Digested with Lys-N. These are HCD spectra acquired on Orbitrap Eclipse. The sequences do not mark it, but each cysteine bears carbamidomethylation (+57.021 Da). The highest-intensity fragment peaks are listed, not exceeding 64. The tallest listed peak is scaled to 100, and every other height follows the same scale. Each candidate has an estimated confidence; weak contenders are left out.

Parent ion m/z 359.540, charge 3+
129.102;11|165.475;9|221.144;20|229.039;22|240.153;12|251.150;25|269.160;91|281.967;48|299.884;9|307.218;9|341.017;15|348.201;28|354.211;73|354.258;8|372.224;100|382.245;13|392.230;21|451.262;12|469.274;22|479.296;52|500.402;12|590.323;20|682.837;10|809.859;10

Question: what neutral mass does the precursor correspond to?
Multiplying (m/z − 1.00728) by 3 gives a neutral mass of 1075.598 Da.

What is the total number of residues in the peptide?
10 residues in total.

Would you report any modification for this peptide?
No.

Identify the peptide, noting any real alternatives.
#1 KGVSPEPIHL (0.99)

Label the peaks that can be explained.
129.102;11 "none"|165.475;9 "none"|221.144;20 "none"|229.039;22 "none"|240.153;12 "y4^2+"|251.150;25 "y2-18"|269.160;91 "y2"|281.967;48 "none"|299.884;9 "none"|307.218;9 "none"|341.017;15 "none"|348.201;28 "internal-PIH"|354.211;73 "b4-18"|354.258;8 "none"|372.224;100 "b4"|382.245;13 "y3"|392.230;21 "none"|451.262;12 "b5-18"|469.274;22 "b5"|479.296;52 "y4"|500.402;12 "none"|590.323;20 "y5-18"|682.837;10 "none"|809.859;10 "none"

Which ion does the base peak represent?
The peak at m/z 372.224 belongs to b4, i.e. the first 4 residues (KGVS), charge 1+.

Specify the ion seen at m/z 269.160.
The signal at m/z 269.160 corresponds to y2, namely the last 2 residues (HL), charge 1+.

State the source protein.
Dynamin-1-like protein (DNM1L, O00429), residues 123 to 132.

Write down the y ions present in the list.
y2, y3 and y4.